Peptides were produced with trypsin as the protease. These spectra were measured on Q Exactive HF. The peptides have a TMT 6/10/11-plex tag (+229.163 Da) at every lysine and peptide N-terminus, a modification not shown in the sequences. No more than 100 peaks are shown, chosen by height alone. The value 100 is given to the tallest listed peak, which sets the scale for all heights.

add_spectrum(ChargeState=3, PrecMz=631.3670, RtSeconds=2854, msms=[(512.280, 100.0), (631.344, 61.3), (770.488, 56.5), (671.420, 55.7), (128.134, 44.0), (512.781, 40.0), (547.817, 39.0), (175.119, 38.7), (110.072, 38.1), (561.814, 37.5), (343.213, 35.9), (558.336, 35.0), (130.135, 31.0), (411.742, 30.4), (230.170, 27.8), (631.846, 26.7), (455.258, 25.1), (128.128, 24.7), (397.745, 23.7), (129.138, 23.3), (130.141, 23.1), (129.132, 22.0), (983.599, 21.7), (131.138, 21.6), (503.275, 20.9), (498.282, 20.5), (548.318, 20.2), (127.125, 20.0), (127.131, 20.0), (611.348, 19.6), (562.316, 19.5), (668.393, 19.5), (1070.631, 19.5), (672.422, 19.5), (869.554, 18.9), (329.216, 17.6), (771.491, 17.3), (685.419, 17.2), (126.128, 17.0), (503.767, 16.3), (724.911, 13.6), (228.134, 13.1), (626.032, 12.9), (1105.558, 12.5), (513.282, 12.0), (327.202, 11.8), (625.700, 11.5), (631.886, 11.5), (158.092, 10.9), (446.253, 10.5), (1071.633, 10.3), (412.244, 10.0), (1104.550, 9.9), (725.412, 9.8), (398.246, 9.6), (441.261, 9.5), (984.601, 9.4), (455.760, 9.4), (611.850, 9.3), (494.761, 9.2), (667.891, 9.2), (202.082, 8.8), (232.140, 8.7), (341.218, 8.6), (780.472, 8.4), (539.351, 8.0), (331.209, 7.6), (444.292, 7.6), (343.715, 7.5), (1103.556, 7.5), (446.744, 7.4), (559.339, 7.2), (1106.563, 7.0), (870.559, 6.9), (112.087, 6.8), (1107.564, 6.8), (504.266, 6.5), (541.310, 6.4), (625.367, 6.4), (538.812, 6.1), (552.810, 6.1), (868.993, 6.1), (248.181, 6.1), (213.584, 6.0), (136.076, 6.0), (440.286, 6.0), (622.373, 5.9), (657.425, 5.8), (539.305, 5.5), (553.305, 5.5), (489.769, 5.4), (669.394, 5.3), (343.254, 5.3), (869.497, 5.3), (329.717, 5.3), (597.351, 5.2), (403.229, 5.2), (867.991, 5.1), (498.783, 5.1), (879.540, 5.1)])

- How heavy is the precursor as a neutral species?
  The neutral mass is 1891.079 Da, from (m/z − 1.00728) × 3.

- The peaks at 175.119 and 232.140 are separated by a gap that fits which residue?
  The residue mass of glycine (G) is 57.021, which matches the gap of 57.021.

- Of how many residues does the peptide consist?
  Residues: 15.

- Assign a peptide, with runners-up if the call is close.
  1. RAVEHSNVVINLVGR, probability 99%

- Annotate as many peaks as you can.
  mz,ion
110.072,immonium H
112.087,immonium R-NH3
126.128,reporter ion
127.125,reporter ion
127.131,reporter ion
128.128,reporter ion
128.134,reporter ion
129.132,reporter ion
129.138,reporter ion
130.135,reporter ion
130.141,reporter ion
131.138,reporter ion
158.092,y(1)-NH3
175.119,y(1)
202.082,int SN
228.134,int IN
230.170,cleaved tag
232.140,y(2)
327.202,int VIN
331.209,y(3)
341.218,int INL
343.213,b(4)^2
343.715,b(4)^2+i
403.229,b(5)-NH3^2
411.742,b(5)^2
412.244,b(5)^2+i
440.286,b(2)-NH3
444.292,y(4)
446.253,b(6)-H2O^2
446.744,b(6)-NH3^2
455.258,b(6)^2
455.760,b(6)^2+i
503.275,b(7)-H2O^2
503.767,b(7)-NH3^2
504.266,b(7)-NH3^2+i
512.280,b(7)^2
512.781,b(7)^2+i
513.282,b(7)^2+2i
539.351,b(3)-NH3
541.310,y(5)-NH3
552.810,b(8)-H2O^2
553.305,b(8)-NH3^2
558.336,y(5)
559.339,y(5)+i
561.814,b(8)^2
562.316,b(8)^2+i
611.348,b(9)^2
611.850,b(9)^2+i
625.367,p-H2O^3
625.700,p-NH3^3
626.032,p-NH3^3+i
657.425,a(4)
667.891,b(10)^2
668.393,b(4)-NH3
669.394,b(4)-NH3+i
671.420,y(6)
672.422,y(6)+i
685.419,b(4)
724.911,b(11)^2
725.412,b(11)^2+i
770.488,y(7)
771.491,y(7)+i
869.554,y(8)
870.559,y(8)+i
983.599,y(9)
984.601,y(9)+i
1070.631,y(10)
1071.633,y(10)+i